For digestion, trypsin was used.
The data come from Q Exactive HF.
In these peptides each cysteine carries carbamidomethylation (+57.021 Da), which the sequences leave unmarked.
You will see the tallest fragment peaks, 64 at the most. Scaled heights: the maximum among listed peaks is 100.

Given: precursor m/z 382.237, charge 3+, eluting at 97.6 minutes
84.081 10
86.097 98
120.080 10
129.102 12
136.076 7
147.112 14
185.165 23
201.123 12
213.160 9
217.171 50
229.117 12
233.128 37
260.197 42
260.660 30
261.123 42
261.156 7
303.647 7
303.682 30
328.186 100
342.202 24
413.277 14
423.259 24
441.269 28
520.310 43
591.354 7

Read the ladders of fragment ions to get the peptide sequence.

Precursor record: m/z 382.237 | charge 3+ | neutral mass 1143.689 Da.

y ions: C-terminus first, starting mass water plus a proton (19.018):
y1 147.112: +128.094 = K
y2 260.197: +113.085 = L/I
y3 423.259: +163.062 = Y
y4 520.310: +97.051 = P
y5 591.354: +71.044 = A
Subtracting the last y ion from MH+: 553.34 = residues left unassigned

Starting from a proton (1.007), the b series reads from the N-terminus:
b2 213.160: +212.153 = perhaps L/I + V (order unknown)
b3 328.186: +115.026 = D
b4 441.269: +113.083 = L/I

Across the two ladders, b 441.269 to the complement of y 591.354: 113.08 = L/I

Result: <212.153>DLLAPYLK, incomplete where a mass is shown. Leu and Ile weigh the same, so both are written L.

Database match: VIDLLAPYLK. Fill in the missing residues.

212.153 Da is VI, whose residues add up to 212.152.
The peptide's calculated mass is 1143.690 Da.

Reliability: 99%
Peak annotations: {"84.081": "immonium K-NH3", "86.097": "immonium L/I", "129.102": "y1-H2O", "136.076": "immonium Y", "147.112": "y1", "185.165": "a2", "201.123": "internal-ID-CO", "213.160": "b2", "229.117": "internal-ID", "233.128": "internal-PY-CO", "260.197": "y2", "260.660": "y4^2+", "261.123": "internal-PY", "328.186": "b3", "342.202": "internal-IDL", "413.277": "a4", "423.259": "y3", "441.269": "b4", "520.310": "y4", "591.354": "y5"}